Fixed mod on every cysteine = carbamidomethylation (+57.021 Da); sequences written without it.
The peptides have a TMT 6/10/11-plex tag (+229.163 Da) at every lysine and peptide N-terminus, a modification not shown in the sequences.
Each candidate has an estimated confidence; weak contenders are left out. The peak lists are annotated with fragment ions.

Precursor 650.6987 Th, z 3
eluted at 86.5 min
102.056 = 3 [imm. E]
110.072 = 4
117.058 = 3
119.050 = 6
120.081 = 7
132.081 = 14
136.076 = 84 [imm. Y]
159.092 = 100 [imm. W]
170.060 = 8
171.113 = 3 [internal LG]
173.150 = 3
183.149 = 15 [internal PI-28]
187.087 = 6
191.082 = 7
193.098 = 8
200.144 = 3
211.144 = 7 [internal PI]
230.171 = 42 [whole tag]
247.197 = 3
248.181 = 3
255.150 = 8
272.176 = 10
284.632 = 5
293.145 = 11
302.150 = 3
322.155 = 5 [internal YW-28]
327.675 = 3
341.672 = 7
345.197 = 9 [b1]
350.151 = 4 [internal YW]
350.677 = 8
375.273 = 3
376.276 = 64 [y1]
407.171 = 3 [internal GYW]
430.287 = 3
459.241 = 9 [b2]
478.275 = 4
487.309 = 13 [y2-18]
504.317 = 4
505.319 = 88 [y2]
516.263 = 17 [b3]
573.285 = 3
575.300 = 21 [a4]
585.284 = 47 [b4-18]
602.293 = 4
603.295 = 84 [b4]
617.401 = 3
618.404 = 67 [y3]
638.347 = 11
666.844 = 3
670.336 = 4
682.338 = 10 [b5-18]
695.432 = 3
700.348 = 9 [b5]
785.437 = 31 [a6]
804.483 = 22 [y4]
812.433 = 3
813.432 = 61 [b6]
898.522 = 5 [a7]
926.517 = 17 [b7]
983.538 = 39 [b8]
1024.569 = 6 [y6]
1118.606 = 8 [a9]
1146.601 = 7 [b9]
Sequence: DNGSPILGYWLEK
Chance of being right: 99%
Modifications: only the fixed ones | Chemical formula: C85[13C]8H142N18[15N]2O25 | Monoisotopic mass: 1949.0664 Da | Error: +4.0 ppm | Share of listed intensity explained: 83% | Bonds covered: 12 of 12 | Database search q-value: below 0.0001 | Protein match: Titin (Ttn, A2ASS6) | Protein positions: 16717-16729 | Precursor neutral mass: 1949.074 Da

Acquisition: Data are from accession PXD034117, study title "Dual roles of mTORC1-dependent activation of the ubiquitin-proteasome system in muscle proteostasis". Sample origin: Mus musculus. enzyme=trypsin. The mass spectrometer was Q Exactive HF.